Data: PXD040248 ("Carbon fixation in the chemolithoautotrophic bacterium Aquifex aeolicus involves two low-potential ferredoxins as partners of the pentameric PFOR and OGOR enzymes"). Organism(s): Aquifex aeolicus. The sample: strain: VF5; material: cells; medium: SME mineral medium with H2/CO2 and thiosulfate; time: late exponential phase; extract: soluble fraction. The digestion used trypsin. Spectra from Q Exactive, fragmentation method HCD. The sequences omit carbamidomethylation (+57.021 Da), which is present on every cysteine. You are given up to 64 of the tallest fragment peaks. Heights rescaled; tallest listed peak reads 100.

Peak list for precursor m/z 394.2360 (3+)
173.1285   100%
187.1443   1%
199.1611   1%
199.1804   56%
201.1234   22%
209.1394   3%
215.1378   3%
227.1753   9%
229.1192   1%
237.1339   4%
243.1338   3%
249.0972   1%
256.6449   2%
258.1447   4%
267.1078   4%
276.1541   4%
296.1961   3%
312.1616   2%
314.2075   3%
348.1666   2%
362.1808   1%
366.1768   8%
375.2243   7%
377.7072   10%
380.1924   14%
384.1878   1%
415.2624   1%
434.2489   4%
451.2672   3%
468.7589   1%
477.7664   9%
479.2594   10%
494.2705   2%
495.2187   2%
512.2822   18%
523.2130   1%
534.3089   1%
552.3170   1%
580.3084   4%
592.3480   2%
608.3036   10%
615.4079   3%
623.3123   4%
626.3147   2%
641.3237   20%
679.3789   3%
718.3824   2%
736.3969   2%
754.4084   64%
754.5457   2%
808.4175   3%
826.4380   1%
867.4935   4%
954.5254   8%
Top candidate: LISILEHVEK (99%)
PTMs: none
Formula: C54H93N13O16
Calculated mass: 1179.6863 Da
Precursor mass error: -0.1 ppm
Protein: Acetoin utilization protein (acuC2, O67877)
Protein's organism: Aquifex aeolicus
Precursor neutral mass: 1179.686 Da
Stretches of unproven order: E9-K10
Annotation:
m/z 173.1285: int. IS-CO
m/z 754.4084: y6
m/z 199.1804: a2
m/z 201.1234: int. IS
m/z 641.3237: y5
m/z 512.2822: y4
m/z 380.1924: int. LEH
m/z 479.2594: int. LEHV
m/z 377.7072: y6++
m/z 477.7664: y8++
m/z 227.1753: b2
m/z 366.1768: int. EHV
m/z 954.5254: y8
m/z 375.2243: y3
m/z 434.2489: y7++
m/z 276.1541: y2
m/z 237.1339: int. HV
m/z 258.1447: y2-H2O
m/z 623.3123: y5-H2O
m/z 267.1078: int. EH
m/z 867.4935: y7
m/z 314.2075: b3
m/z 296.1961: b3-H2O
m/z 243.1338: int. LE
m/z 209.1394: int. HV-CO
m/z 215.1378: int. LE-CO
m/z 348.1666: int. EHV-H2O
m/z 495.2187: int. EHVE
m/z 256.6449: y4++
m/z 736.3969: y6-H2O
m/z 494.2705: y4-H2O
m/z 312.1616: y5-H2O++
m/z 362.1808: int. LEH-H2O
m/z 249.0972: int. EH-H2O
m/z 468.7589: y8-H2O++
m/z 534.3089: y9++
m/z 229.1192: int. VE